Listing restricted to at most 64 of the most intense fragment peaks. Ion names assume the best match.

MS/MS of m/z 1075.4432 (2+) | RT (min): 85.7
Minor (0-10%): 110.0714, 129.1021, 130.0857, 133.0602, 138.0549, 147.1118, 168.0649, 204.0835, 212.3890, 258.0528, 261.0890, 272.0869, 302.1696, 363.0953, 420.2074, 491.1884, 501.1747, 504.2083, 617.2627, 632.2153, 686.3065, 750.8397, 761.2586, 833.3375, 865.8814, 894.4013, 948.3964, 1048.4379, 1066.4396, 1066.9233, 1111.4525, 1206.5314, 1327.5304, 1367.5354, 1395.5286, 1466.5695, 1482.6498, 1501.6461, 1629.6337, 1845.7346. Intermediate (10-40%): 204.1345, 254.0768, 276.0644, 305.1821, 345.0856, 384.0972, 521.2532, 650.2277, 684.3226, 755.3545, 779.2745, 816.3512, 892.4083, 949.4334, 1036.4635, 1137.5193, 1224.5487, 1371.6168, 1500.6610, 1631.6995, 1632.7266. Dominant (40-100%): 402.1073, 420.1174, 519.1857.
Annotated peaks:
y(1) +K	147.1118
y(2) +G	204.1345
y(3) +T	305.1821
y(4) +D	420.2074
y(5) +T	521.2532
y(6) +Y	684.3226
y(7) +A	755.3545
y(8) +H	892.4083
y(9) +G	949.4334
y(10) +S	1036.4635
y(11) +T	1137.5193
y(12) +S	1224.5487
y(13) +F	1371.6168
y(13)^2+	686.3065
y(14) +E	1500.6610
y(14)^2+	750.8397
y(15) +M	1631.6995
y(15)^2+	816.3512
y(16)^2+ +V	865.8814
y(17)^2+ +G	894.4013
b(2) +(fo)-SC(cam)	276.0644
b(3) +S	363.0953
b(4) +G	420.1174
b(5) +V	519.1857
b(6) +M	650.2277
b(7) +E	779.2745
b(13)	1395.5286
b(14) +A	1466.5695
b(15) +Y	1629.6337
y(1)-H2O	129.1021
y(1)-NH3	130.0857
y(12)-H2O	1206.5314
y(14)-H2O	1482.6498
b(2)-H2O	258.0528
b(3)-H2O	345.0856
b(4)-H2O	402.1073
b(5)-H2O	501.1747
b(6)-H2O	632.2153
b(7)-H2O	761.2586
a(5)	491.1884
a(13)	1367.5354
precursor-H2O^2+	1066.4396
precursor-NH3^2+	1066.9233
int. ME	261.0890
imm. H	110.0714
ID: (fo)-SC(cam)SGVMEFSTSGHAYTDTGK - 0.85
Mods: formylation on the N-terminus and carbamidomethylation on C2 | Formula: C88H132N24O35S2 | Monoisotopic mass: 2148.8728 Da | Error: -0.5 ppm | Backbone bonds with an ion: 18 of 19 | Species: Mus musculus | Neutral mass: 2148.872 Da | Stretches of unproven order: S1-C2

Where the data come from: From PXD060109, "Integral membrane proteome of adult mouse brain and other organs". The sample was sourced from Mus musculus. Proteins were cut into peptides with trypsin.